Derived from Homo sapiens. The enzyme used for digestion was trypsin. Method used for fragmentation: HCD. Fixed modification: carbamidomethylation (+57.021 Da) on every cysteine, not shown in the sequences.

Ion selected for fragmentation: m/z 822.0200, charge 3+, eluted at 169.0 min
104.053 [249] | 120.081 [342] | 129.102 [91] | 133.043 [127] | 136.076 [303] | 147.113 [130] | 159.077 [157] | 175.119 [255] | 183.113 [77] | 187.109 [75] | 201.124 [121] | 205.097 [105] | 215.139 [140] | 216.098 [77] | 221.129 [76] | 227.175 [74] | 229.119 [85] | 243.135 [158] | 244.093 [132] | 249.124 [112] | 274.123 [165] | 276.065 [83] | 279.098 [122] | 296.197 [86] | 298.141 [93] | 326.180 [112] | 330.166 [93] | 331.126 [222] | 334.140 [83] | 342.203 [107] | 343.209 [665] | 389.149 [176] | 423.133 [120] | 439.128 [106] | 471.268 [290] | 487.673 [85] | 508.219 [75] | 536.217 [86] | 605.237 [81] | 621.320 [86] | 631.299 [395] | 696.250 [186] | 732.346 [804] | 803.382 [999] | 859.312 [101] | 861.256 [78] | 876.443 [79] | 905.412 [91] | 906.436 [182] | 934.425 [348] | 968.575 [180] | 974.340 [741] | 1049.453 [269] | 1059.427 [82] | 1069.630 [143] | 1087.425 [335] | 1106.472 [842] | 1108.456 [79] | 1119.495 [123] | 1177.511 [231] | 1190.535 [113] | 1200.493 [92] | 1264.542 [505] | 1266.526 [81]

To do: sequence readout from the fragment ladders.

For precursor m/z 822.0200 and charge 3+: neutral mass 2463.038 Da.

y series, C-terminal end first, starting from the mass of water plus a proton (19.018):
y1 175.119: +156.101 = R
y3 343.209: +168.090 = perhaps A + P (order unknown)
y4 471.268: +128.059 = Q
y5 631.299: +160.031 = C(+57.02)
y6 732.346: +101.047 = T
y7 803.382: +71.036 = A
y8 934.425: +131.043 = M
y9 1049.453: +115.028 = D
y10 1106.472: +57.019 = G
y11 1177.511: +71.039 = A
y12 1264.542: +87.031 = S
Whole peptide (MH+) minus the last y ion: 1199.50 = a gap of unknown composition

b ions read from the N-terminal end; the starting point is a proton (1.007):
b2 274.123: +273.116 = perhaps C(+57.02) + L/I, or S + W (order unknown)
b3 389.149: +115.026 = D
b4 536.217: +147.068 = F
b5 696.250: +160.033 = C(+57.02)
b6 859.312: +163.062 = Y
b7 974.340: +115.028 = D
b8 1087.425: +113.085 = L/I

The complement of y 1264.542 lies 113.09 from b 1087.425: L/I

Combined: [273.116]DFCYDLLSAGDMATCQ[168.090]R. These steps give only the mass of each gap. Each L may be isoleucine.

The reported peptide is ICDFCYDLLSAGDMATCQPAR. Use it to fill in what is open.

273.116 = IC[+57.0215] (calculated 273.115)
168.090 = PA (calculated 168.090)
Whole peptide: calculated 2463.033 Da, measured 2463.038.

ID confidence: 99%
Peak annotations: M immonium = 104.05 | F immonium = 120.08 | C(cam) immonium = 133.04 | Y immonium = 136.08 | internal SA = 159.08 | y1 = 175.12 | internal LS-H2O = 183.11 | internal LS = 201.12 | internal SAG = 216.10 | internal LL = 227.18 | internal DL = 229.12 | internal AGD = 244.09 | b2 = 274.12 | internal CD = 276.07 | internal YD = 279.10 | y3-NH3 = 326.18 | internal SAGD = 331.13 | internal DLL = 342.20 | y3 = 343.21 | b3 = 389.15 | internal CDF = 423.13 | internal CYD = 439.13 | y4 = 471.27 | a4 = 508.22 | b4 = 536.22 | y5 = 631.30 | b5 = 696.25 | y6 = 732.35 | y7 = 803.38 | b6 = 859.31 | y8 = 934.43 | b7 = 974.34 | y9 = 1049.45 | a8 = 1059.43 | b8 = 1087.43 | y10 = 1106.47 | y11 = 1177.51 | y12 = 1264.54